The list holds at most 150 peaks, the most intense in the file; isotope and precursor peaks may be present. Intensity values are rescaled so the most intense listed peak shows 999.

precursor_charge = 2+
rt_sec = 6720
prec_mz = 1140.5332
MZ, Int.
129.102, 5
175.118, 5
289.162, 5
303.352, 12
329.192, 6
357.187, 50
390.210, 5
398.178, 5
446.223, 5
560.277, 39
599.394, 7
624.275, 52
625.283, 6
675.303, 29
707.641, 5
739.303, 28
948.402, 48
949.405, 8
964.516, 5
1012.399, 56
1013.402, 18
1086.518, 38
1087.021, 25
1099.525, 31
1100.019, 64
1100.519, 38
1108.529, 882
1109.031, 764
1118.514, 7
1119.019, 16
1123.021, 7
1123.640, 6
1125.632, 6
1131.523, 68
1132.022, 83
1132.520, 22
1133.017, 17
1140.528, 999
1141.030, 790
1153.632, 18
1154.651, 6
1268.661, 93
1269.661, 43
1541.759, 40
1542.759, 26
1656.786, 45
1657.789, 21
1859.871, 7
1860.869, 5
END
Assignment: RAEPWTVTLVDTGDDSM[+15.9949]TGGR
Certainty: 90%
Not ruled out: none
Modified residues: oxidation on M17
Precursor error: +1.3 ppm
Cleavages seen: 8 of 20
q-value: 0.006
Peaks accounted for: 175.118 -> y1, 289.162 -> y3, 329.192 -> a3, 357.187 -> b3, 390.210 -> y4, 560.277 -> y6-CH4SO, 624.275 -> y6, 625.283 -> y6 isotope, 675.303 -> y7-CH4SO, 739.303 -> y7, 948.402 -> y10-CH4SO, 949.405 -> y10-CH4SO isotope, 1012.399 -> y10, 1013.402 -> y10 isotope, 1108.529 -> precursor-CH4SO++, 1109.031 -> precursor-CH4SO++ isotope, 1131.523 -> precursor-H2O++, 1132.022 -> precursor-H2O++ isotope, 1132.520 -> precursor-H2O++ 2nd isotope, 1133.017 -> precursor-H2O++ 3rd isotope, 1140.528 -> precursor++, 1141.030 -> precursor++ isotope, 1153.632 -> b10, 1268.661 -> b11, 1269.661 -> b11 isotope, 1541.759 -> b14, 1542.759 -> b14 isotope, 1656.786 -> b15, 1657.789 -> b15 isotope, 1859.871 -> y18-CH4SO, 1860.869 -> y18-CH4SO isotope

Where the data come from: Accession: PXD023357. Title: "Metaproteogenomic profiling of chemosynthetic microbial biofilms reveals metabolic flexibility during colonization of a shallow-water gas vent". Conditions of this sample: organism: microbial mat metagenome (Epsilon- and Gammaproteobacteria); material: filamentous microbial biofilm; setting: shallow-water marine gas vent, about 3 m depth; extract: total protein, Laemmli buffer and urea, in-gel trypsin digest; method: label-free nanoLC-MS/MS, C18, Q Exactive HF, data-dependent acquisition. The digestion used trypsin.